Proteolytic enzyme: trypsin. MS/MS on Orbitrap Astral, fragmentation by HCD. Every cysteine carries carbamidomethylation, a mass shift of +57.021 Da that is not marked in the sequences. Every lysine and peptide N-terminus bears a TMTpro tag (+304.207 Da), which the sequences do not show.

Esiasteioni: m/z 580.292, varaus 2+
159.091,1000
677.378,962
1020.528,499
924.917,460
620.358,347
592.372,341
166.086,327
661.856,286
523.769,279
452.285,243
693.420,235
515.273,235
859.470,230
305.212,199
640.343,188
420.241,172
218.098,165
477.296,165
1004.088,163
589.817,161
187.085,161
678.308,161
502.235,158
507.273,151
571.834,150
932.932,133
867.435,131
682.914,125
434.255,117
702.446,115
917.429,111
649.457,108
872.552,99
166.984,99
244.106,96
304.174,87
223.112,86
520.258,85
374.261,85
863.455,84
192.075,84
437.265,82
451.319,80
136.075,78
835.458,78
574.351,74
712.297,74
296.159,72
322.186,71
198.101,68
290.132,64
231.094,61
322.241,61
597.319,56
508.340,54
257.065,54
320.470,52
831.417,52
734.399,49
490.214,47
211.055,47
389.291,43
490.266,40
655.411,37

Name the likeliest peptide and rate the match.
  DSIGWMF - 90%
  DSLGWMF - 5%
I/L variants: identical fragment masses.

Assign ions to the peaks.
159.09 [immonium W] | 166.09 [y1] | 305.21 [tag ion] | 420.24 [b1] | 507.27 [b2] | 620.36 [b3] | 677.38 [b4] | 835.46 [a5] | 863.46 [b5]